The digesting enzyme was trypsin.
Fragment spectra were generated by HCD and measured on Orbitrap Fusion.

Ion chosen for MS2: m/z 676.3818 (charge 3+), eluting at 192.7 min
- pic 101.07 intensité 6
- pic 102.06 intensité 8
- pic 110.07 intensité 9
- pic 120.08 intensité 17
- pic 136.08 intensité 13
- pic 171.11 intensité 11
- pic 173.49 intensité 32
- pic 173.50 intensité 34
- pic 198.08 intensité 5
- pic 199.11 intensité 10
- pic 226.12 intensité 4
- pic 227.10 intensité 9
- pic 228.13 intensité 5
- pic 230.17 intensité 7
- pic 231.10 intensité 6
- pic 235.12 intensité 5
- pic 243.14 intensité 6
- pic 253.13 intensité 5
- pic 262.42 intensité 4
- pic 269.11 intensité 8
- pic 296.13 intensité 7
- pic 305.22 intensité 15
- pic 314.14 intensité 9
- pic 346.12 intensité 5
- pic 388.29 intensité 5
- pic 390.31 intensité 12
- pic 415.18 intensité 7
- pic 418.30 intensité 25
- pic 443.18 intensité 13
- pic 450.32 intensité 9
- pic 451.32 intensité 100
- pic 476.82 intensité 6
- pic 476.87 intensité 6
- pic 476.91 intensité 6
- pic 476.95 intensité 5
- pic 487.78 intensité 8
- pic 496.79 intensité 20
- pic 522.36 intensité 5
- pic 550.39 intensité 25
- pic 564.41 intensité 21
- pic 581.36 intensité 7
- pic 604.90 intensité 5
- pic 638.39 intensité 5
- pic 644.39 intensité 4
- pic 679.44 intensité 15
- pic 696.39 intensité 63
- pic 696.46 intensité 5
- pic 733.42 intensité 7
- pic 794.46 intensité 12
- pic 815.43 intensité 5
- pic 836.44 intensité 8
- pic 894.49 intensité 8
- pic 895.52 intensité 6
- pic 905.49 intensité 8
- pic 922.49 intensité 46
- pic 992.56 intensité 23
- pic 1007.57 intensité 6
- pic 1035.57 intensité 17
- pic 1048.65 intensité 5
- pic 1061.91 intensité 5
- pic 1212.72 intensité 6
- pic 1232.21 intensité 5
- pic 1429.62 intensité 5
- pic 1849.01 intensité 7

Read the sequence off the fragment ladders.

Neutral mass 2026.124 Da (precursor m/z 676.3818, 3+).

y series, C-terminal end first, starting from the mass of water plus a proton (19.018):
y1 451.32: +432.30 = K(+304.21)
y2 550.39: +99.07 = V
y3 679.44: +129.05 = E
y4 794.46: +115.02 = D
y5 895.52: +101.06 = T
y6 992.56: +97.04 = P
What remains between the final y ion and the whole peptide (MH+)? 1034.57 = a gap that this step does not resolve

b ladder as read from the N-terminus, with a proton (1.007) as the base:
b1 418.30: +417.29 = L/I with the terminal +304.21
b2 581.36: +163.06 = Y
b3 696.39: +115.03 = D
b5 922.49: +226.10 = a gap, perhaps E + P
b6 1035.57: +113.08 = L/I

These steps get as far as [TMTpro]-LYD[226.10 Da]LPTDEVK[TMTpro], leaving the gaps open. L stands for leucine or isoleucine, which have the same mass.

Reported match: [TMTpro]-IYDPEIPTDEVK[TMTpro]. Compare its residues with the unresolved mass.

PE accounts for the 226.10 gap (calc. 226.095).
Total: 2026.112 Da calculated, 2026.124 Da from the precursor.

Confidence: 99%
Identified fragments:
mz,ion
102.06,E immonium
136.08,Y immonium
171.11,int PT-CO
199.11,int PT
227.10,int PE
243.14,int EI
296.13,int PTD-H2O
305.22,cleaved tag
314.14,int PTD
346.12,int TDE
390.31,a1
418.30,b1
443.18,int PTDE
451.32,y1
487.78,y6-H2O++
496.79,y6++
550.39,y2
581.36,b2
679.44,y3
696.39,b3
794.46,y4
894.49,a5
895.52,y5
922.49,b5
992.56,y6
1035.57,b6